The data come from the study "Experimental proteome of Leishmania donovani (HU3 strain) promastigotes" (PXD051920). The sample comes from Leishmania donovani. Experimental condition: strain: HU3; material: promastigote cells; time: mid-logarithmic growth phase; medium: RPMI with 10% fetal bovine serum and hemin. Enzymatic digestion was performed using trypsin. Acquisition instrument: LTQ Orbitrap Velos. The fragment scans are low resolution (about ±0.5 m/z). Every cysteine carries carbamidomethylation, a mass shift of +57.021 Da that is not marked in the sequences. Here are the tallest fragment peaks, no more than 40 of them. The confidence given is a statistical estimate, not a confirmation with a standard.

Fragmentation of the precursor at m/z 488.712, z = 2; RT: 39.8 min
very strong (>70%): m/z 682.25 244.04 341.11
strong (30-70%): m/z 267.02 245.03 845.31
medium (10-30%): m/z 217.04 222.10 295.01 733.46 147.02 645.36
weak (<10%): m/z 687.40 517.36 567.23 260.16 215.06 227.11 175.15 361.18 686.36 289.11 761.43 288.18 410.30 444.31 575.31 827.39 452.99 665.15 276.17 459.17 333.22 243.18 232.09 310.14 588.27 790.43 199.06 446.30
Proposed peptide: MYDEQYK
Confidence in the match: 0.99
Formula: C43H61N9O15S
Intensity explained: 37%
Backbone bonds with an ion: 5 of 6
Identified fragments: y(1) +K = 147.02, y(2) +Y = 310.14, y(4) +EQ = 567.23, y(5) +D = 682.25, y(6) +Y = 845.31, b(2) +MY = 295.01, y(5)-NH3 = 665.15, y(6)-H2O = 827.39, a(2) = 267.02